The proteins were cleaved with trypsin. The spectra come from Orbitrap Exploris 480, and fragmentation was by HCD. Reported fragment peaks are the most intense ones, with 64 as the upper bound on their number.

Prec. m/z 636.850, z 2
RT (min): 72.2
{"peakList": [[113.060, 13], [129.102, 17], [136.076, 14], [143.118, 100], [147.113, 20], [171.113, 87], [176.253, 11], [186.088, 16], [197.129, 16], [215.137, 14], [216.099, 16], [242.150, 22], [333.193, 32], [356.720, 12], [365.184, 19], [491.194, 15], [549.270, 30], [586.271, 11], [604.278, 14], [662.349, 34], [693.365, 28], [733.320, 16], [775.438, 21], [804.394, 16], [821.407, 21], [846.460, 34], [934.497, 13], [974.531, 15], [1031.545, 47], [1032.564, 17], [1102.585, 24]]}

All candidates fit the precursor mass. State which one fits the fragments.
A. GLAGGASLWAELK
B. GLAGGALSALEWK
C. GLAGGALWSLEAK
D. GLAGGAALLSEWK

Final answer: D, GLAGGAALLSEWK. Matched ions (b and y): 7 for A, 8 for B, 7 for C and 11 for D.

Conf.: 0.99
Fragment ions: 143.12: a2 | 171.11: b2 | 1031.55: y10 | 846.46: y7 | 662.35: y5 | 333.19: y2 | 549.27: y4 | 1102.59: y11 | 242.15: b3 | 775.44: y6 | 147.11: y1 | 129.10: y1-H2O | 186.09: internal AGG | 974.53: y9
Probably co-isolated: TM[+15.9949]QNLEIELQSQLSMK (3+, m/z 636.99): 365.18: y3 | 491.19: b4 | 604.28: b5 | 693.37: y6 | 733.32: b6 | 934.50: y8